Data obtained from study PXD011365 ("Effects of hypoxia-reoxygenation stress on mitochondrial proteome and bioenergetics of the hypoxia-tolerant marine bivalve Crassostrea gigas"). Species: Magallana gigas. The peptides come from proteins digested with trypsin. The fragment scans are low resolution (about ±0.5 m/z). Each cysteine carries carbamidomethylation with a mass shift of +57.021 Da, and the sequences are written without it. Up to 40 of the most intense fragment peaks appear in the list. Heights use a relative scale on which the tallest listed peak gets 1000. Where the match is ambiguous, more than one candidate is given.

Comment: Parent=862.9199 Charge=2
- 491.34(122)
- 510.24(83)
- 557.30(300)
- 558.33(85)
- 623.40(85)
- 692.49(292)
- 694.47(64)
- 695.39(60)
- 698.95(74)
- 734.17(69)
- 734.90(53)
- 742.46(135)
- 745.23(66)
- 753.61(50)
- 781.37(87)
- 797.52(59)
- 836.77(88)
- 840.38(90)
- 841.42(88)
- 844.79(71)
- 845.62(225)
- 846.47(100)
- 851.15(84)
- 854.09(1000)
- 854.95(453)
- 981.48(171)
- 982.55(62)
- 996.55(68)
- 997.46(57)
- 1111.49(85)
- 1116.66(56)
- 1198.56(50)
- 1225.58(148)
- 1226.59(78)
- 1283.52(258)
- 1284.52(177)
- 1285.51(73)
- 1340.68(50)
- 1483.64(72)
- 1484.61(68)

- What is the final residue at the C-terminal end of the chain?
  Lysine (K)

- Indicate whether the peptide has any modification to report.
  None.

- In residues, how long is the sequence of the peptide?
  16 residues in total.

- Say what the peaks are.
  y4 at 510.24, y5 at 623.40, y6 at 694.47, y7 at 781.37, y9 at 996.55, y10 at 1111.49, y12 at 1283.52, y13++ at 698.95, y14 at 1483.64, y14++ at 742.46, b8-NH3 at 840.38, b12-NH3 at 1198.56, prec-H2O++ at 854.09, y12 M+1 at 1284.52, y14 M+1 at 1484.61

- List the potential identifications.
  QLSIGDDQSSALYEAK
How sure: 99%

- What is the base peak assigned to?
  m/z 854.09 is assigned as prec-H2O++, that is, the whole peptide after loss of water.

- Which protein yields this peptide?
  Uncharacterized protein (A0A8W8JFN7), residues 93 to 108.

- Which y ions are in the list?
  y4, y5, y6, y7, y9, y10, y12, y13 and y14.